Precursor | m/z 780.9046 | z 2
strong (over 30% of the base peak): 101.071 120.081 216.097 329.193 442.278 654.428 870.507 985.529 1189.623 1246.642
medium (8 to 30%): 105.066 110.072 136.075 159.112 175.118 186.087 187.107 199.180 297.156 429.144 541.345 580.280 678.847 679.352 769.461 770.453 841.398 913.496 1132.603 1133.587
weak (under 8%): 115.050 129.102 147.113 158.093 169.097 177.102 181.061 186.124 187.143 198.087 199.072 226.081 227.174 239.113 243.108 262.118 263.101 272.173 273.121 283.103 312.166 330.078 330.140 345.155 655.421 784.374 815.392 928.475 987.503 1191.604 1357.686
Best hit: VSQGGFDTDLVLGPR
Confidence: high
Close rivals: none
Molecular formula: C68H109N19O23; Calculated mass: 1559.7944 Da; Mass error: +0.2 ppm; Intensity explained: 74%; Measured neutral mass: 1559.795 Da; Order not fixed by the main ion series: V1-S2
Peak annotations:
ion	m/z
y12	1246.642
imm. Q	101.071
imm. F	120.081
y9	985.529
y3	329.193
y8	870.507
y4	442.278
y6	654.428
internal SQ	216.097
y11	1189.623
b3-H2O	297.156
y13-NH3++	679.352
y13-H2O++	678.847
a2	159.112
y10	1132.603
y7	769.461
internal QG	186.087
y5	541.345
y1	175.118
b2	187.107
internal SQ-H2O	198.087
y3-NH3	312.166
y2	272.173
b2-H2O	169.097
y13-NH3	1357.686
internal GGF	262.118
internal SQG	273.121
internal QGG	243.108
internal FD	263.101
internal SQGG	330.140
internal GG	115.050
y1-NH3	158.093

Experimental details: The sample: organism: Mycobacterium smegmatis; material: cell lysate immunoprecipitate; treatment: anti-FLAG pull-down; time: 12 h growth. For digestion, trypsin was used. Measured on orbitrap (HCD).